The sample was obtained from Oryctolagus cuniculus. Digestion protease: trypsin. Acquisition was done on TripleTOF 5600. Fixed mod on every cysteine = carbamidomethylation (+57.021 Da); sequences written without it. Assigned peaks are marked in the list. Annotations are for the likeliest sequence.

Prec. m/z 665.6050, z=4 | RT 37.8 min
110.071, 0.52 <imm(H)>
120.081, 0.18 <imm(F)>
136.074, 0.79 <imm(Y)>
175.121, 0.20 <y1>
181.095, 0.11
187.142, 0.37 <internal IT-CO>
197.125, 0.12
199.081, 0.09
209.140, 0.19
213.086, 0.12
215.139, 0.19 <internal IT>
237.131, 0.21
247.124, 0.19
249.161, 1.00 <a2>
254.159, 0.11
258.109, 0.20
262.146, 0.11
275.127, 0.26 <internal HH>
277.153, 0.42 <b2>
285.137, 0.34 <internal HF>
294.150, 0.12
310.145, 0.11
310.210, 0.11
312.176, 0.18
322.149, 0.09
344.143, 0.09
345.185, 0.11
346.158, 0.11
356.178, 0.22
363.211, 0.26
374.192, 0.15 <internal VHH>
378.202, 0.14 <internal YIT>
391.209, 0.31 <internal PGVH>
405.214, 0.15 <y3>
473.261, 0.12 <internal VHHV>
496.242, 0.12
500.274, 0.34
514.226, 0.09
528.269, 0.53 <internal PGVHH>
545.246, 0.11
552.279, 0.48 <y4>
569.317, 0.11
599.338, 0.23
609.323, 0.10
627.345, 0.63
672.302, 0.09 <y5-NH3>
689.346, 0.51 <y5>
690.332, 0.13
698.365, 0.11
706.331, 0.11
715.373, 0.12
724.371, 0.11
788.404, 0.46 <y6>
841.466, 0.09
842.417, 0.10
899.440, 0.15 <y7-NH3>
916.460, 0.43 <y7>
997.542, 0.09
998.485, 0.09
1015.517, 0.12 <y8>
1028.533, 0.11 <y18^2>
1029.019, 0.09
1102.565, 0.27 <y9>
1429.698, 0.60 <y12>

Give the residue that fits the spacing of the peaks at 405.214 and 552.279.
For a gap of 147.065, the match is phenylalanine (F), with residue mass 147.068.

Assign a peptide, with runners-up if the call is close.
IYITLPGVHHVPTESVQVHFTER
Certainty: 99%
Alternatives: none

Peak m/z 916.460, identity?
m/z 916.460 is y7: the last 7 residues (QVHFTER), charge 1+.

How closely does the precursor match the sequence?
Calc. m/z 665.6052, error -0.3 ppm.

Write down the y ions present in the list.
y1, y3, y4, y5, y6, y7, y8, y9, y12 and y18.